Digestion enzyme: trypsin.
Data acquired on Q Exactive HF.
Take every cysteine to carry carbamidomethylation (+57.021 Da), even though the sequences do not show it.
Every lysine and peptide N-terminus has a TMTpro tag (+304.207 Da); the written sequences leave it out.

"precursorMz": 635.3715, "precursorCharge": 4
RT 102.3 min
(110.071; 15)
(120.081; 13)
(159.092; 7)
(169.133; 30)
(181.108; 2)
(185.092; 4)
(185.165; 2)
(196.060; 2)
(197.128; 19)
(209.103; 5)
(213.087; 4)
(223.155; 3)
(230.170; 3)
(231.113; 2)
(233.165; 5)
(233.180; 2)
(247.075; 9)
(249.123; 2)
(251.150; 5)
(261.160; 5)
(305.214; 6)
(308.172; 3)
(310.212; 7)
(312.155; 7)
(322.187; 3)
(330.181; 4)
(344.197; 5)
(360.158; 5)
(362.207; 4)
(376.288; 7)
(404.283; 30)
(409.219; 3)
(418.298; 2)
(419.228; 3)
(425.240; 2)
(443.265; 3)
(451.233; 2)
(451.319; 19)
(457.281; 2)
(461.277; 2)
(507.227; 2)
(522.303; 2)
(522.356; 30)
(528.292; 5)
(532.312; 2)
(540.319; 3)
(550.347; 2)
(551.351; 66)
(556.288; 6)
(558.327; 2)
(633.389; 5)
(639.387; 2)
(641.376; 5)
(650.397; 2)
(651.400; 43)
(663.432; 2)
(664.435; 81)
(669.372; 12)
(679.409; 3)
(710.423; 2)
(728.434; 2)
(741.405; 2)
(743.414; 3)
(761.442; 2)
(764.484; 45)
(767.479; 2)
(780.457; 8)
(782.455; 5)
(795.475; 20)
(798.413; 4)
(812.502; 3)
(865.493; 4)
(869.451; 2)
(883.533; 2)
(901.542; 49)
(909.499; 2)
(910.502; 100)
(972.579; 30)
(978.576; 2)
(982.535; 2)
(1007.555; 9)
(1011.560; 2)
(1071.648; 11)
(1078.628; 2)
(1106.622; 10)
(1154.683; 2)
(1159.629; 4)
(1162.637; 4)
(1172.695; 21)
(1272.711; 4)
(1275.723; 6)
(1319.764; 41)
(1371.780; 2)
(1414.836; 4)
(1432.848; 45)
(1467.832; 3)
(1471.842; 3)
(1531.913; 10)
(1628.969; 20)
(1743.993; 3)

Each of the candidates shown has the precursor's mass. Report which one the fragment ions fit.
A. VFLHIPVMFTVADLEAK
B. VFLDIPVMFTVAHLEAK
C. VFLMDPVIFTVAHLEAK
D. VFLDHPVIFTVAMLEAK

Choice C, VFLMDPVIFTVAHLEAK. b and y ion matches: 7 for A, 13 for B, 21 for C and 7 for D.

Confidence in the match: 99%
What each peak is:
Imm-H	110.071
Imm-F	120.081
int. PV-CO	169.133
int. AH-CO	181.108
int. DP-CO	185.092
int. PV	197.128
int. AH	209.103
int. DP	213.087
int. HL-CO	223.155
int. FT-H2O	231.113
int. FL-CO	233.165
int. MD	247.075
int. FT	249.123
int. HL	251.150
int. FL	261.160
intact tag	305.214
int. VAH	308.172
int. PVI	310.212
int. DPV	312.155
int. AHL	322.187
int. IFT-H2O	344.197
int. LMD	360.158
int. IFT	362.207
a1	376.288
b1	404.283
int. TVAH	409.219
int. FTVA	419.228
int. DPVI	425.240
int. AHLE	451.233
y1	451.319
int. PVIF	457.281
int. VIFT	461.277
int. FLMD	507.227
y2	522.356
b2	551.351
int. PVIFT	558.327
y3-H2O	633.389
y3	651.400
b3	664.435
y4	764.484
a4	767.479
b4	795.475
y5-H2O	883.533
y5	901.542
b5	910.502
y6	972.579
b6	1007.555
y7	1071.648
a7	1078.628
b7	1106.622
y8-H2O	1154.683
y8	1172.695
y9	1319.764
y10-H2O	1414.836
y10	1432.848
b10	1467.832
y11	1531.913
y12	1628.969
y13	1743.993